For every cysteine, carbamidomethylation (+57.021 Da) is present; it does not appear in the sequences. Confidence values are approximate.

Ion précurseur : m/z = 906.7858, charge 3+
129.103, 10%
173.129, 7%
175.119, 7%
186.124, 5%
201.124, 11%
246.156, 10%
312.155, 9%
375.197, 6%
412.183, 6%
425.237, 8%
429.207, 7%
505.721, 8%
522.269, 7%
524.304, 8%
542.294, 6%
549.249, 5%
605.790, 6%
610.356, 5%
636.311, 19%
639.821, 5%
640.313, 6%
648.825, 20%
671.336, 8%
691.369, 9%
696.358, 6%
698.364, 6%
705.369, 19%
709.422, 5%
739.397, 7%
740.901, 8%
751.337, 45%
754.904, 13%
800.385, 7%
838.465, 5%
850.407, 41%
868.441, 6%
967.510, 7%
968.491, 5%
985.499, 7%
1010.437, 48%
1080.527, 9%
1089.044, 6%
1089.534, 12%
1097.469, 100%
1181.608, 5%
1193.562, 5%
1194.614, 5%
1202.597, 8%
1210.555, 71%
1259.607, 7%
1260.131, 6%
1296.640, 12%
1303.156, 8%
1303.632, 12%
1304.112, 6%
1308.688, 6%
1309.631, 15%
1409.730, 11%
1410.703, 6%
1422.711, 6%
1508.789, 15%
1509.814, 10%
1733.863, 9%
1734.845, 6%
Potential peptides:
  ISNGGLEEGKPVDLVLSCVDNFEAR, probability 0.99
Chemical formula: C116H188N32O41S
Monoisotopic mass: 2717.3330 Da
Precursor error: +0.9 ppm
Explained intensity: 79%
Backbone bonds with an ion: 20 of 24
Protein match: Ubiquitin-like modifier-activating enzyme 5 (UBA5, Q9GZZ9)
Position in protein: 164-188
Organism: Homo sapiens
Neutral mass: 2717.336 Da
Fragment assignments: {"a2": 173.129, "y1": 175.119, "internal GK": 186.124, "b2": 201.124, "y2": 246.156, "internal PVD": 312.155, "y3": 375.197, "b5-NH3": 412.183, "internal PVDL": 425.237, "b5": 429.207, "y8²⁺": 505.721, "y4": 522.269, "b6": 542.294, "y10²⁺": 605.790, "y5": 636.311, "b13-H2O²⁺": 639.821, "b13-NH3²⁺": 640.313, "b13²⁺": 648.825, "b7": 671.336, "b14-H2O²⁺": 696.358, "b14²⁺": 705.369, "y6": 751.337, "b15²⁺": 754.904, "b8": 800.385, "y7": 850.407, "b10": 985.499, "y8": 1010.437, "y19-NH3²⁺": 1080.527, "y19²⁺": 1089.044, "y9": 1097.469, "b12": 1181.608, "y22²⁺": 1202.597, "y10": 1210.555, "y23²⁺": 1259.607, "b13": 1296.640, "y11": 1309.631, "b14": 1409.730, "y12": 1422.711, "b15": 1508.789, "y15": 1733.863}

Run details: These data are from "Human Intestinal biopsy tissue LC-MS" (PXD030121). Species sampled: Homo sapiens. Digestion: trypsin. Mass spectrometer: Orbitrap Exploris 480. Fragmentation method: HCD.